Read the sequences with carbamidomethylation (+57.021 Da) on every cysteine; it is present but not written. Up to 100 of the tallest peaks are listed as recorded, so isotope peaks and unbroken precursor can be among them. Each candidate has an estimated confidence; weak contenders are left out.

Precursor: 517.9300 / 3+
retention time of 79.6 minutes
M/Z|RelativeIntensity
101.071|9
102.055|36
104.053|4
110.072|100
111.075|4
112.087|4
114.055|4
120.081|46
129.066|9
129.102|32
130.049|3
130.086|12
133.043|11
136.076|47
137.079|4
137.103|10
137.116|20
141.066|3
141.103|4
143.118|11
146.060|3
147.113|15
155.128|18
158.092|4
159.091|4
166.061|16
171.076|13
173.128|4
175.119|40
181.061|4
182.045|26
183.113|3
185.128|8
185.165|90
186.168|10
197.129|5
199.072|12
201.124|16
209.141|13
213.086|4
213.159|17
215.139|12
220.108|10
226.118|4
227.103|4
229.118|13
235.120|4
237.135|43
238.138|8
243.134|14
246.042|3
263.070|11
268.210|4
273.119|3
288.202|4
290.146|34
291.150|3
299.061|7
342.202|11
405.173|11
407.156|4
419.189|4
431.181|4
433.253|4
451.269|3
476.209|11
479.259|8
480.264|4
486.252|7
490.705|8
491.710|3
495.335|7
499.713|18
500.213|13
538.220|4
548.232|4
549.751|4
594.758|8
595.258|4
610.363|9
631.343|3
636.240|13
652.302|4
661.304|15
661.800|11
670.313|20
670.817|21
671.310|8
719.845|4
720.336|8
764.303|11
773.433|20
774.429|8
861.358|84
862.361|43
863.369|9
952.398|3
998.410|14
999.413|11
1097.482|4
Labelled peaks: y1 = 175.12, y2 = 290.15, y3 = 419.19, y4 = 548.23, y6 = 764.30, y7 = 861.36, y7++ = 431.18, y8 = 998.41, y8++ = 499.71, y9 = 1097.48, y11++ = 670.31, y12++ = 719.85, b2 = 213.16, b3 = 342.20, y1-NH3 = 158.09, y2-NH3 = 273.12, y8-H2O++ = 490.71, y11-H2O++ = 661.30, a2 = 185.17, internal EIVH = 479.26, Imm-E = 102.06, Imm-H = 110.07, Imm-R-NH3 = 112.09, Imm-H M+1 = 111.08, a2 M+1 = 186.17, y2 M+1 = 291.15, internal EIVH M+1 = 480.26, y8++ M+1 = 500.21, y11-H2O++ M+1 = 661.80, y11++ M+1 = 670.82, y7 M+1 = 862.36, y7 M+2 = 863.37, y8 M+1 = 999.41
Top hit: LVEIVHPSQ[+0.9840]EEDR
Match probability: 99%
Other possibilities: none found
Mods: deamidation on Q9; Chemical formula: C66H106N18O25; Bond coverage: 11 of 12; Protein: Serine/threonine-protein phosphatase 6 regulatory subunit 3 (PPP6R3, Q5H9R7); Protein positions: 195-207; Organism: Homo sapiens; Observed mass: 1550.768 Da; Order not shown by the fragments: S8-Q9

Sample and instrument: Sample source (organism): Homo sapiens. Sample details: material: formalin-fixed paraffin-embedded tumor tissue; clinical group: diffuse large B-cell lymphoma; mixed: patient tumor and super-SILAC cell line standard; extract: tryptic peptides, strong anion exchange fractionation. Proteolysis was carried out with trypsin. The fragments were produced by HCD.